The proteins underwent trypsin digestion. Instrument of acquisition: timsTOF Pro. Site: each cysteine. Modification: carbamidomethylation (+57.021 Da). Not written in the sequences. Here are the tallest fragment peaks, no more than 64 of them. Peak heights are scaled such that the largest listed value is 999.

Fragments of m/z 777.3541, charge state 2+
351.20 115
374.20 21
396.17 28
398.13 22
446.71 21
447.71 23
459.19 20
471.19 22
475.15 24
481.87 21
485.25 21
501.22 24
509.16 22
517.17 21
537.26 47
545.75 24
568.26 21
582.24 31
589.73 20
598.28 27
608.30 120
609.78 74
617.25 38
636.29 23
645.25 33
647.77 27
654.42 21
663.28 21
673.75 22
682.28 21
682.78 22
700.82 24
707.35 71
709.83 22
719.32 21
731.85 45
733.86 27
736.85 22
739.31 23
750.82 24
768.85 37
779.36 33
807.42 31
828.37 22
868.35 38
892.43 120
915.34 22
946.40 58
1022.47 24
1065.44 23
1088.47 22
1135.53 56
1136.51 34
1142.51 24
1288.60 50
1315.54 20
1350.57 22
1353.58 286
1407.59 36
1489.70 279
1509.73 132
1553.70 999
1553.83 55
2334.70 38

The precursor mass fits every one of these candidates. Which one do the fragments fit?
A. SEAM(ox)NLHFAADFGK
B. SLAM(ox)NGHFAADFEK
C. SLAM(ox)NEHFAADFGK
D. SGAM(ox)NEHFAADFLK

C
b and y ion matches: 9 for A, 4 for B, 11 for C and 2 for D.

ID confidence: 0.99
Identified fragments: 351.20 = y3; 446.71 = y8(2+); 537.26 = y5; 568.26 = y10(2+); 598.28 = b6-CH4SO; 608.30 = y6; 645.25 = b6-NH3; 768.85 = prec-NH3(2+); 892.43 = y8; 946.40 = b8; 1088.47 = b10; 1350.57 = b12; 1353.58 = y12; 1407.59 = b13; 1553.70 = prec